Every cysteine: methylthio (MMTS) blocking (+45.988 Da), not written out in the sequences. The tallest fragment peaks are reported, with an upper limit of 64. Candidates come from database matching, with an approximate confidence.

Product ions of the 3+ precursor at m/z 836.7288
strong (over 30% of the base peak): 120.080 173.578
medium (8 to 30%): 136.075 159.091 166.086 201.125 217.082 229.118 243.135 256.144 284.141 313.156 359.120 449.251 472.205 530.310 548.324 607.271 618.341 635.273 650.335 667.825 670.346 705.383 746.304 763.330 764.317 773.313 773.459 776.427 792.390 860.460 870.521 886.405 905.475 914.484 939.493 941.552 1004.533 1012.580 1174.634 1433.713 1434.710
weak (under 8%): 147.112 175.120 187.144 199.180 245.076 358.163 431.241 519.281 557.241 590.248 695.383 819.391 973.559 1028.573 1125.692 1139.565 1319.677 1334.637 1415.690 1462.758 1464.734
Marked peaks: imm F = 120.08, imm Y = 136.08, imm W = 159.09, y1 = 166.09, a2 = 201.13, b2 = 229.12, y2 = 313.16, b3 = 358.16, internal-DEN = 359.12, internal-PLHT = 449.25, b4 = 472.21, internal-PLHTV = 548.32, internal-PWGSE = 557.24, a5 = 607.27, b5 = 635.27, y5 = 650.34, b6-17 = 746.30, b6 = 763.33, y7 = 860.46, y8 = 973.56
Possible sequences:
1) LDENYQPWGSESELPLHTVFF (confidence 99%)
Calculated mass: 2507.1645 Da; Error: +0.0 ppm; Explained intensity: 41%; Backbone bonds with an ion: 10 of 20; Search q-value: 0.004; Organism: Mus musculus; Neutral mass: 2507.165 Da; Residues the ladder does not order: L1-D2, P7-E13, P15-L16, H17-V19

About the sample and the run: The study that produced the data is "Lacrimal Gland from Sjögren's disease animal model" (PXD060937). Source species: Mus musculus. The sample: material: lacrimal gland; strain: NOR/LtJ (NOD-derived); health: Sjögren's disease model (dry eye); time: 38 weeks of age; extract: urea lysate, S-Trap tryptic digest. Proteolysis: trypsin. Setup: Orbitrap Fusion ETD, HCD.